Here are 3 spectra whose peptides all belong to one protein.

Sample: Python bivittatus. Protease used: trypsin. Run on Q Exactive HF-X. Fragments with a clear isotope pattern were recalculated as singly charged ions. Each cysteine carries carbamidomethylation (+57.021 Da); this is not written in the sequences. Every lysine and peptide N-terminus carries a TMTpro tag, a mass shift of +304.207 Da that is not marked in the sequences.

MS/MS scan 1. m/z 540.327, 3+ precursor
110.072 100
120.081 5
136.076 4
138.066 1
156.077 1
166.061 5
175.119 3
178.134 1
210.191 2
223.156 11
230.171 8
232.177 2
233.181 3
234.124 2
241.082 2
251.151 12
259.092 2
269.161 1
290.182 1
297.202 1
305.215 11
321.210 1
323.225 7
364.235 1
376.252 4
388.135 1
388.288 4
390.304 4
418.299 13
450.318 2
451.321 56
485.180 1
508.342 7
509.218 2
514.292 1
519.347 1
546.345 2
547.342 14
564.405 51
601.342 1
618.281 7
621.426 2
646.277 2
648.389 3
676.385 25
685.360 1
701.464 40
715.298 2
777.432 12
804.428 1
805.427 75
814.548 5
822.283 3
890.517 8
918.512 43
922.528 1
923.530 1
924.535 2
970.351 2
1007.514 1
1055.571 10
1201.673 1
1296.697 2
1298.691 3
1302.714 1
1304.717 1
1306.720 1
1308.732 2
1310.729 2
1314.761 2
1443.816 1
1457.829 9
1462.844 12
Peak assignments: y1+ +K 451.321, y2+ +L 564.405, y3+ +H 701.464, y4+ +I 814.548, y7+ +Q[Deamidated]EE 1201.673, y7++ 601.342, b1+ +L 418.299, b2+ +Q[Deamidated] 547.342, b3+ +E 676.385, b4+ +E 805.427, b5+ +I 918.512, b6+ +H 1055.571, a1+ 390.304, a2+ 519.347, a3+ 648.389, a4+ 777.432, a5+ 890.517, int(IH-CO) 223.156, int(Q[Deamidated]E-H2O) 241.082, int(IH) 251.151, int(Q[Deamidated]E) 259.092, int(IHL) 364.235, int(Q[Deamidated]EE) 388.135, immonium H 110.072, intact tag 305.215
Sequence: LQ[Deamidated]EEIHLK
Estimated confidence: 0.99

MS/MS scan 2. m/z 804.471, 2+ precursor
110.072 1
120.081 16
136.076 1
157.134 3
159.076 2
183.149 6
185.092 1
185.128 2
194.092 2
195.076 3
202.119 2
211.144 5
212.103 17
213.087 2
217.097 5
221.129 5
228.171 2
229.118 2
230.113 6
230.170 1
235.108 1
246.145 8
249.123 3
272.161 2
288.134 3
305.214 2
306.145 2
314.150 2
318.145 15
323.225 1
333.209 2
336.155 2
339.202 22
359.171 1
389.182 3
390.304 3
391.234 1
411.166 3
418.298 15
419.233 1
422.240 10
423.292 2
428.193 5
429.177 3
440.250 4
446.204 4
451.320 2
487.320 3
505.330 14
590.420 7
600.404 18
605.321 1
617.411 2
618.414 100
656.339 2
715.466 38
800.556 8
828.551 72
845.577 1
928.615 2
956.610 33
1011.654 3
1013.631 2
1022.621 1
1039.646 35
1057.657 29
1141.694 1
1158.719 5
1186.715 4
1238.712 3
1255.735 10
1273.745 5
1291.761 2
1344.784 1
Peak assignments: y2+ +IN 246.145, b1+ +I 418.298, b2+ +S 505.330, b3+ +L 618.414, b4+ +P 715.466, b5+ +I 828.551, b6+ +Q 956.610, b7+ +T 1057.657, b9+ +FS 1291.761, y2-NH3+ 229.118, b2-H2O+ 487.320, b3-H2O+ 600.404, b7-H2O+ 1039.646, b8-H2O+ 1186.715, b9-H2O+ 1273.745, b10-H2O+ 1344.784, a1+ 390.304, a3+ 590.420, a5+ 800.556, a6+ 928.615, int(AI-CO) 157.134, int(SA) 159.076, int(LP-CO) 183.149, int(AI) 185.128, int(QT-CO) 202.119, int(LP) 211.144, int(QT-H2O) 212.103, int(FS-H2O) 217.097, int(TF-CO) 221.129, int(QT) 230.113, int(FS) 235.108, int(TF) 249.123, int(SAI) 272.161, int(FSA-H2O) 288.134, int(FSA) 306.145, int(TFS-H2O) 318.145, int(TFS) 336.155, int(PIQ) 339.202, int(PIQT) 440.250, immonium F 120.081, intact tag 305.214
Sequence: ISLPIQTFSAIN
Estimated confidence: 0.99

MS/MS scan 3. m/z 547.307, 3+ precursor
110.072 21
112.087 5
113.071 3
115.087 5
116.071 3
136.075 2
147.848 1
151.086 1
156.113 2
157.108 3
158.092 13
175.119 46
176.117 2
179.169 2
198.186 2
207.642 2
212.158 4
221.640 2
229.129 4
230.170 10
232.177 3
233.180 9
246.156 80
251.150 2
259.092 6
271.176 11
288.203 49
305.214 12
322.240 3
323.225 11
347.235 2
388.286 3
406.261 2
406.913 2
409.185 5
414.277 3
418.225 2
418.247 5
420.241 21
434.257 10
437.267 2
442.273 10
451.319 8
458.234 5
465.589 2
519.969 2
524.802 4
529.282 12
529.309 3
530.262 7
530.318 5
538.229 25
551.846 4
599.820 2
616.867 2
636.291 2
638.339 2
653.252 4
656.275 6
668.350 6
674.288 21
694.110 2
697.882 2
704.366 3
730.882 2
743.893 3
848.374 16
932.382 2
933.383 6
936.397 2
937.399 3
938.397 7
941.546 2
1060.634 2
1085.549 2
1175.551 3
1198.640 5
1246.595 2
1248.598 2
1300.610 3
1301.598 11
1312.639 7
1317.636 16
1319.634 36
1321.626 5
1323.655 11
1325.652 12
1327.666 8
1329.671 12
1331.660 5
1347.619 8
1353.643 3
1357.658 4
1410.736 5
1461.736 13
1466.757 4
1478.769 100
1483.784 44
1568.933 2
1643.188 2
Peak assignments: y1+ +R 175.119, y2+ +A 246.156, y3+ +M[Dioxidation] 409.185, y4+ +E 538.229, y5+ +D 653.252, y6+ +K 1085.549, y7+ +L 1198.640, y7++ 599.820, b1+ +H 442.273, b1++ 221.640, b4++ +LKD 551.846, b6++ +EM[Dioxidation] 697.882, y1-H2O+ 157.108, y1-NH3+ 158.092, y2-NH3+ 229.129, a1+ 414.277, immonium H 110.072, immonium R-NH3 112.087, intact tag 305.214
Sequence: HLKDEM[Dioxidation]AR
Estimated confidence: 0.90

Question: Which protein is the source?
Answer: Desmin (DES, A0A9F2KTA2).

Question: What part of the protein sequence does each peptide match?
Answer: LQEEIHLK (183-190), HLKDEMAR (365-372), ISLPIQTFSAIN (405-416).

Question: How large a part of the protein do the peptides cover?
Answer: The coverage comes to 28 of 459 residues, or 6%.